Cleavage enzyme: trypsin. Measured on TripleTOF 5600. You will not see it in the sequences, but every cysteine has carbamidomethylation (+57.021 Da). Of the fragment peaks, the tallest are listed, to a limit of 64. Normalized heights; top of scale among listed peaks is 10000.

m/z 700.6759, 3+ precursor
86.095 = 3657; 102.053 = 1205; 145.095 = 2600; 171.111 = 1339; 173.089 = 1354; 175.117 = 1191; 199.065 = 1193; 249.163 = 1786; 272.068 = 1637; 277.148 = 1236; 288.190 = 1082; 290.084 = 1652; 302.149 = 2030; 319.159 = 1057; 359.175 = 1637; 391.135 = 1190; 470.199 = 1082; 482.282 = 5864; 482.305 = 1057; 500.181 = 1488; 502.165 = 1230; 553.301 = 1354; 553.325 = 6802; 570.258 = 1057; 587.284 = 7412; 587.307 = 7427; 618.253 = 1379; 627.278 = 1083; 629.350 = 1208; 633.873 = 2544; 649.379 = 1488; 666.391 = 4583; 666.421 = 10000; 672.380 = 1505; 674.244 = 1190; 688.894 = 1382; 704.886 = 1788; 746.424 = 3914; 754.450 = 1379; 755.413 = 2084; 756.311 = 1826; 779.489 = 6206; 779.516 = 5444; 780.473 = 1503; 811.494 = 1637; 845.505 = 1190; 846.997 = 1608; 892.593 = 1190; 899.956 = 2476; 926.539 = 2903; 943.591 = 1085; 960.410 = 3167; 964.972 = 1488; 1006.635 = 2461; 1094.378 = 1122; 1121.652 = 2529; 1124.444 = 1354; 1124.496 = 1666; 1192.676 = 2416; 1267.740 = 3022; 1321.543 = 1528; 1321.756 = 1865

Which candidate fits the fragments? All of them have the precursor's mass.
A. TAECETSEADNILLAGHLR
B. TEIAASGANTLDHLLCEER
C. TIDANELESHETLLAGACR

Final answer: A, TAECETSEADNILLAGHLR. Ion types: b and y; matched: 14 for A, 1 for B and 1 for C.

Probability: 0.99
Fragment ions:
y(5): 553.325
y(7): 779.489
y(4): 482.282
y(6): 666.391
immonium L/I: 86.095
a(2): 145.095
y(10): 1121.652
y(16) 2+: 899.956
y(9): 1006.635
y(11): 1192.676
y(14) 2+: 755.413
y(13) 2+: 704.886
b(12): 1321.543
y(6)-NH3: 649.379
b(2): 173.089
y(1): 175.117
b(6)-H2O: 674.244
b(10): 1094.378